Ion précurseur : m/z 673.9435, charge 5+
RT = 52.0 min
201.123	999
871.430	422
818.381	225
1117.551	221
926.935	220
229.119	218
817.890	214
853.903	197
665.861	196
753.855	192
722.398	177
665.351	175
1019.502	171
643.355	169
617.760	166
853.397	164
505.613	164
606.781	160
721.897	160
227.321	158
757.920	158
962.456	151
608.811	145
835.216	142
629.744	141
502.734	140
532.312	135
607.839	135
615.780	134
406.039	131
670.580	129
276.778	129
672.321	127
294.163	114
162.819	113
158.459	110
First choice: DLGEENFKALVLIAFAQYLQQCPFEDHVK
Probability: 90%
Modifications: none | Error: +0.3 ppm | Matched intensity: 61% | Order not fixed by the main ion series: D1-L2, G3-A9, Q20-C22, P23-K29
Peak identities:
a2: 201.12
b2: 229.12
b9 2+: 502.73
y10-H2O 2+: 606.78
b11 2+: 608.81
y10 2+: 615.78
b12 2+: 665.35
y11 2+: 672.32
b13 2+: 721.90
b13 2+ M+1: 722.40
y12 2+: 753.86
y13 2+: 817.89
y14 2+: 853.40
y14 2+ M+1: 853.90
y7: 871.43
y15 2+: 926.94
y16 2+: 962.46
b10: 1117.55

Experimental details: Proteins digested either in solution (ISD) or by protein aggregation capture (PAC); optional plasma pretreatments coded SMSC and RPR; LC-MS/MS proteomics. The protease used was trypsin. Fragmentation was carried out by HCD.